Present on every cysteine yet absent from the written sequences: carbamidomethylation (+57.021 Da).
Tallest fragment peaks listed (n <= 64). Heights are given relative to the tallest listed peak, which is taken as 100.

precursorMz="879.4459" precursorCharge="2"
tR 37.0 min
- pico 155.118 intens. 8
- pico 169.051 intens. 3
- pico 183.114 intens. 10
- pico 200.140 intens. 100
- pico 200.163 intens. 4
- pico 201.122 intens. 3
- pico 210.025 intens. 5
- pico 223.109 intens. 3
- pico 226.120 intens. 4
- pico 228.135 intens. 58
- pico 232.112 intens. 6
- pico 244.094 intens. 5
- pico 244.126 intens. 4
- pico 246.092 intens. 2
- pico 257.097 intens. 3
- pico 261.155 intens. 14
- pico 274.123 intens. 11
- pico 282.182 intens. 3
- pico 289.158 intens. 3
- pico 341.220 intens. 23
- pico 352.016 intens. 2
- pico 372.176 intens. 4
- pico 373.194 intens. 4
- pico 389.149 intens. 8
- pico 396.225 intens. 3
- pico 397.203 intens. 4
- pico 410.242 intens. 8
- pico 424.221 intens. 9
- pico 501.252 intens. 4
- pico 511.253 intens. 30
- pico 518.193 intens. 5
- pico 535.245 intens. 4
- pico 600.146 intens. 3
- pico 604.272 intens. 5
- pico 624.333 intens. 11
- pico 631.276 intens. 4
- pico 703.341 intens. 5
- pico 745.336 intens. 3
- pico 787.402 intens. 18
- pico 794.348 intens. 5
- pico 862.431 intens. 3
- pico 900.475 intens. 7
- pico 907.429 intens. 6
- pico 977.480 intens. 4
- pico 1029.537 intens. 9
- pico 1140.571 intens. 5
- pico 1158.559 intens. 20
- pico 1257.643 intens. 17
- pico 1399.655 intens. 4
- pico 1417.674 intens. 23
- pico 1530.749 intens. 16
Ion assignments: 261.155 y2; 424.221 y3; 511.253 y4; 624.333 y5; 787.402 y6; 900.475 y7; 1029.537 y8; 1158.559 y9; 1257.643 y10; 1417.674 y11; 1530.749 y12; 228.135 b2; 341.220 b3; 501.252 b4; 244.126 y2-NH3; 1140.571 y9-H2O; 1399.655 y11-H2O; 200.140 a2; 274.123 int(LC); 372.176 int(EEL); 373.194 int(LCV); 389.149 int(CVE); 518.193 int(CVEE); 535.245 int(EELY)
Likeliest peptide: NILCVEELYISYNK, probability 99%
Elemental formula: C79H124N18O25S | Error: +3.8 ppm | Share of listed intensity explained: 77% | Cleavages seen: 11 of 13 | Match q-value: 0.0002 | Order not fixed by the main ion series: N1-I2, N13-K14

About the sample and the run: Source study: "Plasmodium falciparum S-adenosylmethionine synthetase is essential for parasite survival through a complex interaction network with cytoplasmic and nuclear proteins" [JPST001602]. The study characterises S-adenosylmethionine synthetase (PfSAMS) of Plasmodium falciparum with a conditional knockdown and proximity-dependent biotin identification (BioID). Parasite lines expressing PfSAMS fused to GFP-BirA were biotin-labelled, and biotinylated proteins from schizonts or gametocytes were enriched on streptavidin and compared with controls to define the PfSAMS interaction network. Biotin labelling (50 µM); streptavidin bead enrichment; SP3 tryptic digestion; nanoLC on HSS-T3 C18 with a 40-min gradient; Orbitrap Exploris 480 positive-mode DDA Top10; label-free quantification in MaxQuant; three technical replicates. Recorded for this sample: organism: Plasmodium falciparum; strain: NF54; extract: streptavidin pull-down of biotinylated proteins; method: nanoLC-MS/MS Orbitrap Exploris 480 DDA positive mode. Peptides were generated by digestion with trypsin. Fragmentation was done with HCD.